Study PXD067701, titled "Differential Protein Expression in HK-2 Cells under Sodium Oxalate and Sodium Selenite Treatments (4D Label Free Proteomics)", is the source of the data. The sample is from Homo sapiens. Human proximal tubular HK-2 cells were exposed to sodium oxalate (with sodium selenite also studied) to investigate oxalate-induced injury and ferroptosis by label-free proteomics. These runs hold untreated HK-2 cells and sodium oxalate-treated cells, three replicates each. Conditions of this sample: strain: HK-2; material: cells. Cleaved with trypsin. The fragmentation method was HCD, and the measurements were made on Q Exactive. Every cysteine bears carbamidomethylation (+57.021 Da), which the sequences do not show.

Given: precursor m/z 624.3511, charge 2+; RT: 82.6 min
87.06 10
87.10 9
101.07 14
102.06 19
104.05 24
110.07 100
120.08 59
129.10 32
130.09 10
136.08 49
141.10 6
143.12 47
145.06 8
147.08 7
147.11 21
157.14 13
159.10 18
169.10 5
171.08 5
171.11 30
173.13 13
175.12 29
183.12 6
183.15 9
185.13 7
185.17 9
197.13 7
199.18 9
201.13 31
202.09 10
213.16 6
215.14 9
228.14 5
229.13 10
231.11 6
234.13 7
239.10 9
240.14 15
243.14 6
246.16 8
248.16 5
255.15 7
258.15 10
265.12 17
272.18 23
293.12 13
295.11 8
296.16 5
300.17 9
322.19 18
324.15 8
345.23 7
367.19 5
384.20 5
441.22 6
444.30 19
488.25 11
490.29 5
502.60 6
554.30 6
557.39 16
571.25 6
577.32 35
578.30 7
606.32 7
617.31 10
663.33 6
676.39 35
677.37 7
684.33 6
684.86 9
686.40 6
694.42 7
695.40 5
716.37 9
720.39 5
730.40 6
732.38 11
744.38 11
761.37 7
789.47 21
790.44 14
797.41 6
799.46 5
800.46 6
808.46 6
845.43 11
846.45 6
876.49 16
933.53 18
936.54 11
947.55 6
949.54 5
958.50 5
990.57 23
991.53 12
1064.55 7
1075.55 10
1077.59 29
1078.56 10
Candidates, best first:
1. GLSGGSLVSMLAR (99%)
Mods: none
Cleavages seen: 9 of 12
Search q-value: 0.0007
From protein: 6-phosphogluconolactonase (PGLS, O95336)
Protein positions: 44-56
Protein's organism: Homo sapiens
Measured neutral mass: 1246.688 Da
Peptide ends: one end was not made by the enzyme
Residues the ladder does not order: G1-L2, G5-S6, M10-L11
Fragment assignments:
143.12,a2+
676.39,y6+
577.32,y5+
171.11,b2+
1077.59,y11+
175.12,y1+
104.05,imm. M
990.57,y10+
789.47,y7+
933.53,y9+
240.14,b3-H2O+
258.15,b3+
202.09,SGG internal
246.16,y2+
554.30,b7-H2O+
490.29,y4+